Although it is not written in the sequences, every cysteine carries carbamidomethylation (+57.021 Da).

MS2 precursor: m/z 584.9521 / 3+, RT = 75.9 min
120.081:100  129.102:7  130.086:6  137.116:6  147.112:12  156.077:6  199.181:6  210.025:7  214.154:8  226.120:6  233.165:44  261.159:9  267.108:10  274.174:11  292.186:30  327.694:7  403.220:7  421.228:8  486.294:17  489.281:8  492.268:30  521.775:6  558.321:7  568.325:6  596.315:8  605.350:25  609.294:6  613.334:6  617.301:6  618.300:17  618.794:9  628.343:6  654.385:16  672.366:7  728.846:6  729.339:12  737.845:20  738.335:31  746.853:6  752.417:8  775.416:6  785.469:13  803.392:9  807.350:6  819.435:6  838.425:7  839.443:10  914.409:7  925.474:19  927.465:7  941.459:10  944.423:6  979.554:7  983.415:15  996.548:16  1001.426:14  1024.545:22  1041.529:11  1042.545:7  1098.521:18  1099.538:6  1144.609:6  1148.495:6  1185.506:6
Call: FLQEHGSDSFLAEHK(+8.01), probability 99%
Modified residues: a heavy SILAC label on K15
Molecular formula: C72[13C]6H113N19[15N]2O25
Monoisotopic mass: 1751.8358 Da
Precursor mass error: -0.8 ppm
Intensity explained: 58%
Cleavages seen: 11 of 14
Organism: Homo sapiens
Ions assigned: immonium F (120.08); a2 (233.17); y13-NH3^2+ (738.34); y2 (292.19); y4 (492.27); y5 (605.35); y13-H2O^2+ (737.85); y10 (1098.52); y11^2+ (618.30); b9-H2O (983.42); b9 (1001.43); y2-H2O (274.17); y9 (1041.53); internal EH (267.11); y7 (839.44); y14^2+ (803.39); b2 (261.16); y6 (752.42); y3 (421.23); y3-H2O (403.22); b8 (914.41); y13^2+ (746.85); y11-H2O^2+ (609.29); b10 (1148.50); y1-H2O (137.12)

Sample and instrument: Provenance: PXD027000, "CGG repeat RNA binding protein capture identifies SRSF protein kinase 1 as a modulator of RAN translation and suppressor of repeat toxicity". The biological source of the sample is Homo sapiens. The proteins underwent trypsin digestion. For these measurements the instrument was Orbitrap Fusion and fragmentation was done by HCD.